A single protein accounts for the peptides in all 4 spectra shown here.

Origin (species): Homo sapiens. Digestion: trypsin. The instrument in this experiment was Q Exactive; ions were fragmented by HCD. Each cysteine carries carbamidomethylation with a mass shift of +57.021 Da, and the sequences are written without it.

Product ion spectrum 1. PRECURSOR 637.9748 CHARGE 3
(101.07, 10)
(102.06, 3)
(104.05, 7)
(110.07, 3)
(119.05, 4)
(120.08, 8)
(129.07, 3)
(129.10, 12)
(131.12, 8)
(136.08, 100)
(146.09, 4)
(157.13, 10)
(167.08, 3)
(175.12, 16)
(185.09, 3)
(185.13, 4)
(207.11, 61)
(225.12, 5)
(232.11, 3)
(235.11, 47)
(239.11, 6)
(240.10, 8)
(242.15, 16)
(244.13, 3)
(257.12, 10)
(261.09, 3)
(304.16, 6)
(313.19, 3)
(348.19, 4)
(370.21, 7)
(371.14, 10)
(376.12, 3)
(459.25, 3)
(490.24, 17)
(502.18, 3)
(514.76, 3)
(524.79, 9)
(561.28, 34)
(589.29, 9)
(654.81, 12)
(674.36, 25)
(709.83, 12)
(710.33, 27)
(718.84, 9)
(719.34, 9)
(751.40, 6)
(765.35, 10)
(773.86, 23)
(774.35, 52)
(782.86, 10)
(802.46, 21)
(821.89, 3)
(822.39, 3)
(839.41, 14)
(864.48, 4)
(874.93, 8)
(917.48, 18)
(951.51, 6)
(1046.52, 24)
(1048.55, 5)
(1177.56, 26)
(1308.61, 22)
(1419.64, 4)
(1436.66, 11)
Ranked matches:
* YAIQQMMEDKLAWER (99%)
Ion assignments: 175.12 y(1); 304.16 y(2); 490.24 y(3); 561.28 y(4); 674.36 y(5); 802.46 y(6); 917.48 y(7); 459.25 y(7)++; 1046.52 y(8); 1177.56 y(9); 589.29 y(9)++; 1308.61 y(10); 654.81 y(10)++; 1436.66 y(11); 718.84 y(11)++; 782.86 y(12)++; 839.41 y(13)++; 874.93 y(14)++; 235.11 b(2); 348.19 b(3); 514.76 y(8)-H2O++; 1419.64 y(11)-NH3; 709.83 y(11)-H2O++; 710.33 y(11)-NH3++; 773.86 y(12)-H2O++; 774.35 y(12)-NH3++; 207.11 a(2); 157.13 int(AI-CO); 185.13 int(AI); 242.15 int(IQ); 244.13 int(DK); 257.12 int(QQ); 261.09 int(ME); 313.19 int(AIQ); 370.21 int(IQQ); 376.12 int(MED); 101.07 imm. Q; 102.06 imm. E; 104.05 imm. M; 136.08 imm. Y; 719.34 y(11)++ M+1

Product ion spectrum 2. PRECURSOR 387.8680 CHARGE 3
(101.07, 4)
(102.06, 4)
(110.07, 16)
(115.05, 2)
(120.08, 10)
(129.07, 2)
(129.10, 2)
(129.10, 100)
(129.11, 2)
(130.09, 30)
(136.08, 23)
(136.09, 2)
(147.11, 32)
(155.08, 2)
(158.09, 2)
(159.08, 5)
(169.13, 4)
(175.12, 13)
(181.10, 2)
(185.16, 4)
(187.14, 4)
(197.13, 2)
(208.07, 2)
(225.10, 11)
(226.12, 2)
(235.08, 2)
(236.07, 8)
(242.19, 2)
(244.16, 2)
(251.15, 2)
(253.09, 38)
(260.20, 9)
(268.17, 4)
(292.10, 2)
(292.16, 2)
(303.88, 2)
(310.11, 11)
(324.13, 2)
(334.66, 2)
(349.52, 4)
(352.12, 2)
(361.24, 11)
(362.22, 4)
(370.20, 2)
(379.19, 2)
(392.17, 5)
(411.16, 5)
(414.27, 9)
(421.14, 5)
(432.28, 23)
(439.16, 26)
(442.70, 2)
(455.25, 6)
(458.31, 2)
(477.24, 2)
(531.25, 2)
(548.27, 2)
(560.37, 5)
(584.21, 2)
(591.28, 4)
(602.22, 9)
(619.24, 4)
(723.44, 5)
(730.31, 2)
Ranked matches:
* DHGEYKATLK (99%)
Ion assignments: 147.11 y(1); 260.20 y(2); 361.24 y(3); 432.28 y(4); 560.37 y(5); 723.44 y(6); 362.22 y(6)++; 455.25 y(8)++; 349.52 y(9)+++; 253.09 b(2); 310.11 b(3); 439.16 b(4); 602.22 b(5); 730.31 b(6); 129.10 y(1)-H2O; 130.09 y(1)-NH3; 242.19 y(2)-H2O; 414.27 y(4)-H2O; 235.08 b(2)-H2O; 292.10 b(3)-H2O; 421.14 b(4)-H2O; 584.21 b(5)-H2O; 392.17 b(7)-H2O++; 442.70 b(8)-H2O++; 225.10 a(2); 411.16 a(4); 292.16 int(YK); 324.13 int(HGE); 102.06 imm. E; 110.07 imm. H; 136.08 imm. Y

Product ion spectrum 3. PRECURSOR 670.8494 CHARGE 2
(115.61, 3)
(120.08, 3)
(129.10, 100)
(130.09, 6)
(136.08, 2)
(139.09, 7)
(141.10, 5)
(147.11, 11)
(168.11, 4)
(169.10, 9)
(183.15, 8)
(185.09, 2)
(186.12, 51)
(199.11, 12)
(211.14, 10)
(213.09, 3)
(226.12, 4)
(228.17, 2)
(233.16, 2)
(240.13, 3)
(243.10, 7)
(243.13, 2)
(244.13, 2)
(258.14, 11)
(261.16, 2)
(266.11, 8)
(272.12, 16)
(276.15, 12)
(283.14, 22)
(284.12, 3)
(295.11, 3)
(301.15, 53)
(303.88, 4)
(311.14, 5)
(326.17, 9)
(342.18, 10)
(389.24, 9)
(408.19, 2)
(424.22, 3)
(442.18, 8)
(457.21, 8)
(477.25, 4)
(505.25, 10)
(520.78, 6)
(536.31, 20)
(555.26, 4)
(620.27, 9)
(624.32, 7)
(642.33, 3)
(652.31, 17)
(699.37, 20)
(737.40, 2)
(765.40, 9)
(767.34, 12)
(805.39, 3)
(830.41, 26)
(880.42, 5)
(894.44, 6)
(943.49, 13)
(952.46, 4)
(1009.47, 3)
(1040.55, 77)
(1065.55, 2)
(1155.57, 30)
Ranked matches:
* GKDPLMYFIEK (99%)
Ion assignments: 147.11 y(1); 276.15 y(2); 389.24 y(3); 536.31 y(4); 699.37 y(5); 830.41 y(6); 943.49 y(7); 1040.55 y(8); 520.78 y(8)++; 1155.57 y(9); 186.12 b(2); 301.15 b(3); 642.33 b(6); 805.39 b(7); 952.46 b(8); 1065.55 b(9); 129.10 y(1)-H2O; 130.09 y(1)-NH3; 258.14 y(2)-H2O; 168.11 b(2)-H2O; 169.10 b(2)-NH3; 283.14 b(3)-H2O; 284.12 b(3)-NH3; 624.32 b(6)-H2O; 183.15 int(PL-CO); 185.09 int(DP-CO); 211.14 int(PL); 213.09 int(DP); 233.16 int(FI-CO); 243.13 int(IE); 244.13 int(KD); 261.16 int(FI); 295.11 int(MY); 311.14 int(YF); 326.17 int(DPL); 342.18 int(PLM); 408.19 int(LMY); 424.22 int(YFI); 442.18 int(MYF); 457.21 int(DPLM); 505.25 int(PLMY); 555.26 int(LMYF); 652.31 int(PLMYF); 765.40 int(PLMYFI); 120.08 imm. F; 136.08 imm. Y

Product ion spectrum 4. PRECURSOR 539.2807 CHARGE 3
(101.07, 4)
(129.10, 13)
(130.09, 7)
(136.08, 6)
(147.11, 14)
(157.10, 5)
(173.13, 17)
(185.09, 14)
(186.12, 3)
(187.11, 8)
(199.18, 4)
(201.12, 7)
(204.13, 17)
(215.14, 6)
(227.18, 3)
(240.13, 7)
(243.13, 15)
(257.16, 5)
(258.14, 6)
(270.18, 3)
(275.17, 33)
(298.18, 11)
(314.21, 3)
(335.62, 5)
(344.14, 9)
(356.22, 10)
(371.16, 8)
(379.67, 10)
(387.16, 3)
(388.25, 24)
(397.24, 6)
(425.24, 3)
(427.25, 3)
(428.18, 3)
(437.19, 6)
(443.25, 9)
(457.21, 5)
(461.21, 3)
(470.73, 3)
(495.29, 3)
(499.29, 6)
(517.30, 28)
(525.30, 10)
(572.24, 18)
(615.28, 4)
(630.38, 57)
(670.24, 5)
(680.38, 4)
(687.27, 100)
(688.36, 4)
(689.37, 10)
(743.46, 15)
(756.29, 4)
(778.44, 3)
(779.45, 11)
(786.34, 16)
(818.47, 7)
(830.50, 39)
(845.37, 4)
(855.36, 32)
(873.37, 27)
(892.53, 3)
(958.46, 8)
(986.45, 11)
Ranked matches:
* DDRGQDVSILEIAGK (99%)
Ion assignments: 147.11 y(1); 204.13 y(2); 275.17 y(3); 388.25 y(4); 517.30 y(5); 630.38 y(6); 743.46 y(7); 830.50 y(8); 387.16 b(3); 572.24 b(5); 687.27 b(6); 344.14 b(6)++; 786.34 b(7); 873.37 b(8); 437.19 b(8)++; 986.45 b(9); 129.10 y(1)-H2O; 130.09 y(1)-NH3; 186.12 y(2)-H2O; 187.11 y(2)-NH3; 257.16 y(3)-H2O; 258.14 y(3)-NH3; 499.29 y(5)-H2O; 670.24 b(6)-NH3; 335.62 b(6)-NH3++; 855.36 b(8)-H2O; 428.18 b(8)-H2O++; 845.37 a(8); 958.46 a(9); 173.13 int(SI-CO); 199.18 int(IL-CO); 201.12 int(SI); 215.14 int(LE-CO); 227.18 int(IL); 243.13 int(LE); 314.21 int(SIL); 356.22 int(ILE); 427.25 int(LEIA); 443.25 int(SILE); 457.21 int(DRGQ); 101.07 imm. Q

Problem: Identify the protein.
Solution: Myomesin-2 (MYOM2, P54296).

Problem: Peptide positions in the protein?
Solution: YAIQQMMEDKLAWER (129-143), GKDPLMYFIEK (538-548), DHGEYKATLK (1194-1203), DDRGQDVSILEIAGK (1204-1218).

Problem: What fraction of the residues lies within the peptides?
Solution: 3% of the sequence (51 out of 1465 residues).